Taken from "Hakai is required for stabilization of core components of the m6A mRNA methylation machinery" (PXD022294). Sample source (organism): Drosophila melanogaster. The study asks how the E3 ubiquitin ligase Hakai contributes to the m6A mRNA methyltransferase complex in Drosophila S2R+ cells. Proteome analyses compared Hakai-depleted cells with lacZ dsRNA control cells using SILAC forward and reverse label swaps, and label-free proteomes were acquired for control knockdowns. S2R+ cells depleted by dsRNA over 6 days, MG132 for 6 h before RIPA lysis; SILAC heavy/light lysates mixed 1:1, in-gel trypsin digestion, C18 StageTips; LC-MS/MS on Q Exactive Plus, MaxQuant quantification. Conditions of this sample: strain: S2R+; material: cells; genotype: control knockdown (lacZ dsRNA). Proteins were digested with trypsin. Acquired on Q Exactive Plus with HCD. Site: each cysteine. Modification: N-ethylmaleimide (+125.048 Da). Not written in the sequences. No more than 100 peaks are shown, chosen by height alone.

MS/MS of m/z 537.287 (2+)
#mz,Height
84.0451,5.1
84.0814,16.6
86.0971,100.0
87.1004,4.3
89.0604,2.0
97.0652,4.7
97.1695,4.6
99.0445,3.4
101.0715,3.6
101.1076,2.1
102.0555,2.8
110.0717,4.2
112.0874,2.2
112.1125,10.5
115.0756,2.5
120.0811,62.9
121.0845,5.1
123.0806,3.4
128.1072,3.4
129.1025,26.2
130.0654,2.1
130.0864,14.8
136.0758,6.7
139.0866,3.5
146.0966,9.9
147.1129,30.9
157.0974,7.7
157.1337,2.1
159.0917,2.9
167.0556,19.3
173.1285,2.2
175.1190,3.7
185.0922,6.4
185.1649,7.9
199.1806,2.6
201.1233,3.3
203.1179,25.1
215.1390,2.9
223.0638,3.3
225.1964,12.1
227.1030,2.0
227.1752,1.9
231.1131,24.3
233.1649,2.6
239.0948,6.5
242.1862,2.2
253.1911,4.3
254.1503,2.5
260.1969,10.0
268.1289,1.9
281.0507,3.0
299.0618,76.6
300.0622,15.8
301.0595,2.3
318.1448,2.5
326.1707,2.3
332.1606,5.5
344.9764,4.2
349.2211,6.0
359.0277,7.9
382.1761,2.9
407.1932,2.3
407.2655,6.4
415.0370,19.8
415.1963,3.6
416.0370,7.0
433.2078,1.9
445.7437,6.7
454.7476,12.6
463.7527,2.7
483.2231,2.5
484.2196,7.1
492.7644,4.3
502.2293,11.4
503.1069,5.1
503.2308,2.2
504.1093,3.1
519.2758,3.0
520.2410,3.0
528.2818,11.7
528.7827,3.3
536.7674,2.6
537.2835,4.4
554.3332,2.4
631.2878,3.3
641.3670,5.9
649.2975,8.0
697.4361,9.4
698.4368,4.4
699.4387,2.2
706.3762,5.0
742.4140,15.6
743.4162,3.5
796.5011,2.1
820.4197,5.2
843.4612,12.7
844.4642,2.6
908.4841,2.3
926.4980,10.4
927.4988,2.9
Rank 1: none found
Neutral mass: 1072.559 Da